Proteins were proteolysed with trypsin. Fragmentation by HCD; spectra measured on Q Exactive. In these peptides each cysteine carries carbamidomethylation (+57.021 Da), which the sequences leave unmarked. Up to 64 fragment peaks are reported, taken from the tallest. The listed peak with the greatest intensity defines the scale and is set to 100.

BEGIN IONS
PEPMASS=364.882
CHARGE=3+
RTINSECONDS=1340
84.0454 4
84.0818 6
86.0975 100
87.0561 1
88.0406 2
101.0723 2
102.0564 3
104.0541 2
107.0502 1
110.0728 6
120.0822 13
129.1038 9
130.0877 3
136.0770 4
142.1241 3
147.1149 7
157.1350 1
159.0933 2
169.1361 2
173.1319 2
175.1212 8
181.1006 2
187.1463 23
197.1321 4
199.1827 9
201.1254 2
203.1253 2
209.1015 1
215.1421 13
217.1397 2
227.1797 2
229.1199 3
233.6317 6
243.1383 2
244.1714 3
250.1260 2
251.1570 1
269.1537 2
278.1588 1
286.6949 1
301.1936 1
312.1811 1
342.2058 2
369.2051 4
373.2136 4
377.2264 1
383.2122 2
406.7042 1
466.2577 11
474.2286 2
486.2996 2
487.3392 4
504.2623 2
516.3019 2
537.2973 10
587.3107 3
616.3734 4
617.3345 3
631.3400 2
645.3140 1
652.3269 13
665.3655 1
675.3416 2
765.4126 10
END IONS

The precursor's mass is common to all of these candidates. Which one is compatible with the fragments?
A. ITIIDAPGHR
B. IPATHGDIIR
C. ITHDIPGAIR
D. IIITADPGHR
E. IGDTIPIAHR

Option A, ITIIDAPGHR. For the b and y ions, the match counts are 9 for A, 1 for B, 2 for C, 7 for D and 3 for E.

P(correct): 0.99
Peak assignments: [(86.0975, "Imm-L/I"), (88.0406, "Imm-D"), (110.0728, "Imm-H"), (175.1212, "y1"), (187.1463, "a2"), (197.1321, "b2-H2O"), (199.1827, "internal II-CO"), (201.1254, "internal ID-CO"), (215.1421, "b2"), (227.1797, "internal II"), (229.1199, "internal ID"), (233.6317, "y4++"), (269.1537, "y5++"), (312.1811, "y2"), (342.2058, "internal IID"), (369.2051, "y3"), (383.2122, "y7++"), (466.2577, "y4"), (537.2973, "y5"), (652.3269, "y6"), (765.4126, "y7")]